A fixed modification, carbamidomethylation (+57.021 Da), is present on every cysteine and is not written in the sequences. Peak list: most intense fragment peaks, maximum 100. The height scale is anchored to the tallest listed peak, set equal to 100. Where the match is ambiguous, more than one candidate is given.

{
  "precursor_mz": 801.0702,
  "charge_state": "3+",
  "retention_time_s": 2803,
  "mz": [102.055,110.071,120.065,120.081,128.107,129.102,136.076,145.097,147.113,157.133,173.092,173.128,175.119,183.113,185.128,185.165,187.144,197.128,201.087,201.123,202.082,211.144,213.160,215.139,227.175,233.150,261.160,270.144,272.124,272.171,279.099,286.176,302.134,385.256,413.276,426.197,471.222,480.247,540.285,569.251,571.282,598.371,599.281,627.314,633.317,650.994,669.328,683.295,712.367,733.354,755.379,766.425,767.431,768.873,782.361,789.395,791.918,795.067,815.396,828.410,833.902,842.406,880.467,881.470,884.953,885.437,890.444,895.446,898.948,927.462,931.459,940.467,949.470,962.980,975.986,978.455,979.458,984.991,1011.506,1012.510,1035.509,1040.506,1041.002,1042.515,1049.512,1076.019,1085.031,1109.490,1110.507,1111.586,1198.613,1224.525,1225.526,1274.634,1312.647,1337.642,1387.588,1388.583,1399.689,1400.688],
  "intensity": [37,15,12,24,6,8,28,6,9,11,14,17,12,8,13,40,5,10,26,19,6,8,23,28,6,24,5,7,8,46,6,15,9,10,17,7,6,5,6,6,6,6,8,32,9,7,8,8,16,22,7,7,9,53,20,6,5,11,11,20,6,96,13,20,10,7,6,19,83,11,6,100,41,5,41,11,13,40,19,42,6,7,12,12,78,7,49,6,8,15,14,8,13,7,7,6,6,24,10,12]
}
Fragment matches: y1 +T = 120.065, y2 +L = 233.150, b2 +LS = 201.123, b5 +ACH = 569.251, b6 +N = 683.295, b7 +V = 782.361, b8 +L = 895.446, b9 +F = 1042.515, b12 +TGH = 1337.642, b12++ = 669.328, b13++ +Q = 733.354, b14++ +A = 768.873, b15++ +F = 842.406, b16++ +L = 898.948, b17++ +T = 949.470, b18++ +A = 984.991, b19++ +E = 1049.512, b20++ +A = 1085.031, y1-H2O = 102.055, y2-H2O = 215.139, y3-H2O = 286.176, b2-H2O = 183.113, b16-NH3++ = 890.444, b17-H2O++ = 940.467, b18-H2O++ = 975.986, b19-H2O++ = 1040.506, b19-NH3++ = 1041.002, b20-H2O++ = 1076.019, a2 = 173.128, precursor-H2O+++ = 795.067, TA-CO internal = 145.097, AL-CO internal = 157.133, TA internal = 173.092, AL internal = 185.128, VL-CO internal = 185.165, AE internal = 201.087, VL internal = 213.160, LF internal = 261.160, AEA internal = 272.124, TAE internal = 302.134, imm H = 110.071, imm F = 120.081
Peptide: LSACHNVLFTGHQAFLTAEALT (confidence 99%)
Modified residues: only the fixed ones
Molecular formula: C107H165N29O32S
Calculated monoisotopic mass: 2400.1896 Da
Error: -0.4 ppm
Observed mass: 2400.189 Da
Order not fixed by the main ion series: L1-S2, A3-H5, T10-H12

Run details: Digestion protease: trypsin. Instrument and fragmentation method: Orbitrap Exploris 480, HCD.